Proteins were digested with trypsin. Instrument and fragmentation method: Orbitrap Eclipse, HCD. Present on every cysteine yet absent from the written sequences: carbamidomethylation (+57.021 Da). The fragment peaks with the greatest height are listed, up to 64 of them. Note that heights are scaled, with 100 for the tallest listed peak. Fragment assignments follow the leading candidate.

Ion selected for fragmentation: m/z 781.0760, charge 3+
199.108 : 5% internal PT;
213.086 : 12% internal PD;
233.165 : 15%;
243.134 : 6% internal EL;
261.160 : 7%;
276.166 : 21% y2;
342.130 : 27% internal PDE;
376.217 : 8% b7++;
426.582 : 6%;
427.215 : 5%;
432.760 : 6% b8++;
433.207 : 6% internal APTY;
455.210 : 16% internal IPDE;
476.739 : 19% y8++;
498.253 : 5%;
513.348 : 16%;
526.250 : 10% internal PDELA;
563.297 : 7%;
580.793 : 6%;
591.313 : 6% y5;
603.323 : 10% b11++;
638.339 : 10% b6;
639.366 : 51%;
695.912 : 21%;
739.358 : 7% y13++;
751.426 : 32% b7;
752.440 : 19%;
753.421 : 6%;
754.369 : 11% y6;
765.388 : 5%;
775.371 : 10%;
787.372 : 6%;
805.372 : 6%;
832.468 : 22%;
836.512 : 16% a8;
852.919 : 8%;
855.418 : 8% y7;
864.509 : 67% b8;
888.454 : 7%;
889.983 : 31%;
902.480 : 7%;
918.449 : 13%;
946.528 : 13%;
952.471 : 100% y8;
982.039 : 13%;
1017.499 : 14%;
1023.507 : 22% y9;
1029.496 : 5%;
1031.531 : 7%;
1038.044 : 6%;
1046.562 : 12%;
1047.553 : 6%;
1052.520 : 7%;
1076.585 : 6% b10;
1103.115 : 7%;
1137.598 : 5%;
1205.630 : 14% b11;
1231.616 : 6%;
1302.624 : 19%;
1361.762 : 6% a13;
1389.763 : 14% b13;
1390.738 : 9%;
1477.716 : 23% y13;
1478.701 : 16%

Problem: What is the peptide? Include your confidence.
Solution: {"GRPVPMLIPDELAPTYSLDTR": "almost certain, 99%"}
Likely also present: KDGSASGTTLLEALDCILPPTRPTDKPLR (4+), giving y4 513.348, b9 805.372, b10 918.449, b11 1031.531, b13 1231.616